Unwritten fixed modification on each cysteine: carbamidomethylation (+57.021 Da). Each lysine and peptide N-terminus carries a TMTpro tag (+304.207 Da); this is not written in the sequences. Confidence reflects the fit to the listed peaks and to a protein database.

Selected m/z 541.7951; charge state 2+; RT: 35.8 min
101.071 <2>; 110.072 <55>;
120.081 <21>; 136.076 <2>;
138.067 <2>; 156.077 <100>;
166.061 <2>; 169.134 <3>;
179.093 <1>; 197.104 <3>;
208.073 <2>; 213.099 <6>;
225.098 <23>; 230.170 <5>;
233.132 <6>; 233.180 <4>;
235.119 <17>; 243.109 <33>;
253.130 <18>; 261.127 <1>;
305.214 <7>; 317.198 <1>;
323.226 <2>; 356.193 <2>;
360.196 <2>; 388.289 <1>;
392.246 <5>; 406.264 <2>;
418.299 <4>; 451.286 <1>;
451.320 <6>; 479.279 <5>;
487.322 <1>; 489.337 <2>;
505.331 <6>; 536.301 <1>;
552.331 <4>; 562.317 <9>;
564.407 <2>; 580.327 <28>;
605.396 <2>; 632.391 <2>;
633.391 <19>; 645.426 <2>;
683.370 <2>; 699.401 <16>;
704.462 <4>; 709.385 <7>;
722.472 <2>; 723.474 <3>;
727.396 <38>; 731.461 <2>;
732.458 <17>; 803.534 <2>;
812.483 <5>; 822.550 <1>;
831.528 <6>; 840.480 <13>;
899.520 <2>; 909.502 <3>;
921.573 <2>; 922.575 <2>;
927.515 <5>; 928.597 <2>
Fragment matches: {"110.072": "imm. H", "120.081": "imm. F", "138.067": "y1-18", "156.077": "y1", "225.098": "y2-18", "243.109": "y2", "305.214": "intact tag", "356.193": "y3", "392.246": "b1", "451.286": "a2", "479.279": "b2", "552.331": "a3", "562.317": "b3-18", "580.327": "b3", "699.401": "a4", "709.385": "b4-18", "727.396": "b4", "812.483": "a5", "840.480": "b5", "899.520": "a6", "909.502": "b6-18", "927.515": "b6"}
Peptide call: SSTFLSH (prob. 99%)
Elemental formula: C42[13C]7H76N10[15N]2O15; Theoretical neutral mass: 1081.5729 Da; Share of listed intensity explained: 69%; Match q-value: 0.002; Protein: Nucleoporin Nup43 (NUP43, Q8NFH3); Residues: 308-314; Protein's organism: Homo sapiens; Precursor neutral mass: 1081.576 Da; Peptide ends: one end was not made by the enzyme; Order not shown by the fragments: none

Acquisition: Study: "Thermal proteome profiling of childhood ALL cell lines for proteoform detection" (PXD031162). Sample source (organism): Homo sapiens. The sample: material: cells; health: childhood B cell precursor acute lymphoblastic leukemia; extract: soluble protein after heat treatment; fraction: 55. Cleavage enzyme: trypsin. Fragmentation: HCD; instrument: Q Exactive HF.